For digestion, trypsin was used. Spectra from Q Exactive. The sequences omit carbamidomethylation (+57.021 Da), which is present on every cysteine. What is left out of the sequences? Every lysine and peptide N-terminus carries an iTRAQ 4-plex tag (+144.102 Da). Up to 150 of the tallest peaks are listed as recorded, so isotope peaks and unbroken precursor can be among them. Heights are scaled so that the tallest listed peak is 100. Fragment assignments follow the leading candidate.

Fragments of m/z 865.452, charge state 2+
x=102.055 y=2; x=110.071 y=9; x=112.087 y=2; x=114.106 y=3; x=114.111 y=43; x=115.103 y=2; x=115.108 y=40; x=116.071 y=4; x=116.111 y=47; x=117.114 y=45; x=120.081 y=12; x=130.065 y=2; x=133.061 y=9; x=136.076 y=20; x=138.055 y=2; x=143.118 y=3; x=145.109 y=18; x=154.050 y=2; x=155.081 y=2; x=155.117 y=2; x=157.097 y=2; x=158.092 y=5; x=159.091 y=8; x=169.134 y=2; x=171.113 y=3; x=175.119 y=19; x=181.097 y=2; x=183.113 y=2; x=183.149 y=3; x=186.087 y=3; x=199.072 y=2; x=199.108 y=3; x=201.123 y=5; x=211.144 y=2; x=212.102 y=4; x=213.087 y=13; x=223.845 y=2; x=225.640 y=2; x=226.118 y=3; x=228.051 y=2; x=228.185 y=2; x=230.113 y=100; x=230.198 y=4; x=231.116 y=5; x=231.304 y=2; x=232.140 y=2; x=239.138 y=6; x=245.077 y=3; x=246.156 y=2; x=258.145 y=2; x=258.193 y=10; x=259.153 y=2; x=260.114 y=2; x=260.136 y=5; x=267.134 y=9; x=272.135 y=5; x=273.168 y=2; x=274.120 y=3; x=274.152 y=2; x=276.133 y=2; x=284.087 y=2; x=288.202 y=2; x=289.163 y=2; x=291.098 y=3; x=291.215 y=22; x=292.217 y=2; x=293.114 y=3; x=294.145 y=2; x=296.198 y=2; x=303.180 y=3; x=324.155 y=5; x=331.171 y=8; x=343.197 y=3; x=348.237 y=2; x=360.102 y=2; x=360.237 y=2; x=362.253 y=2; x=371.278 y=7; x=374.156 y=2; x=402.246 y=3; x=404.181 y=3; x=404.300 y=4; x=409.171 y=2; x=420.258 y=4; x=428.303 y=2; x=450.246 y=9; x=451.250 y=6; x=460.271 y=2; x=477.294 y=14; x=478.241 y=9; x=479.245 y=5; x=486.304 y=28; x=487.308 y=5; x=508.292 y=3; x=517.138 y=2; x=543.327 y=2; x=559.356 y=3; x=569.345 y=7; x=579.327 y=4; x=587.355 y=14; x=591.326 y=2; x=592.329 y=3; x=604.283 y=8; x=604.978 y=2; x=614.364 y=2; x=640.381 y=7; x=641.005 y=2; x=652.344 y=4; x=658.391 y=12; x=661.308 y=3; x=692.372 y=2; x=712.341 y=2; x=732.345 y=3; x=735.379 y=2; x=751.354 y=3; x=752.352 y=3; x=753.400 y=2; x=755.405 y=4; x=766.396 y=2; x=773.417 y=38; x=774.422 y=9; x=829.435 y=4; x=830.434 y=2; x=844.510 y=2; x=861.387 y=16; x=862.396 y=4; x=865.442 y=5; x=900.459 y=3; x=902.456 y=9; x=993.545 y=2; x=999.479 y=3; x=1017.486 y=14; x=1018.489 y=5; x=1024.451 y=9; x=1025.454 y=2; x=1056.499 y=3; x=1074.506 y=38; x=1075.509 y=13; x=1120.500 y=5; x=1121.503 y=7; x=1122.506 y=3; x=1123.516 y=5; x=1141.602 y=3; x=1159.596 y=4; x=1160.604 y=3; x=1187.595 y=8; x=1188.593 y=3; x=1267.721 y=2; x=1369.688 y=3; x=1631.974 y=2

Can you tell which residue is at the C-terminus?
Asparagine [N].

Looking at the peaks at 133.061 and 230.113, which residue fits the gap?
The residue matching the gap of 97.052 is proline (P), residue mass 97.053.

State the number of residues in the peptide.
Length: 15 residues.

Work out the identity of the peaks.
- y1 +N, 133.061
- y2 +P, 230.113
- y3 +L, 343.197
- b1 +I, 258.193
- b2 +L, 371.278
- b3 +D, 486.304
- b4 +T, 587.355
- b5 +A, 658.391
- b6 +D, 773.417
- b7 +E, 902.456
- b8 +N[Deamidated], 1017.486
- b9 +G, 1074.506
- b10 +L, 1187.595
- y2-H2O, 212.102
- y2-NH3, 213.087
- b4-H2O, 569.345
- b5-H2O, 640.381
- b6-H2O, 755.405
- b8-H2O, 999.479
- b9-H2O, 1056.499
- b12-H2O, 1369.688
- a1, 230.198
- a4, 559.356
- a10, 1159.596
- internal GL-CO, 143.118
- internal GL, 171.113
- internal LS-H2O, 183.113
- internal LP-CO, 183.149
- internal LS, 201.123
- internal LP, 211.144
- internal DE, 245.077
- internal DEN[Deamidated], 360.102
- imm. E, 102.055
- tag ion, 145.109
- tag reporter, 114.106
- tag reporter, 114.111
- tag reporter, 115.103
- tag reporter, 115.108
- tag reporter, 116.111
- tag reporter, 117.114
- y2 isotope, 231.116
- b3 isotope, 487.308
- b6 isotope, 774.422
- b8 isotope, 1018.489
- b9 isotope, 1075.509
- a10 isotope, 1160.604
- b10 isotope, 1188.593

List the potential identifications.
ILDTADEN[Deamidated]GLLSLPN [99%]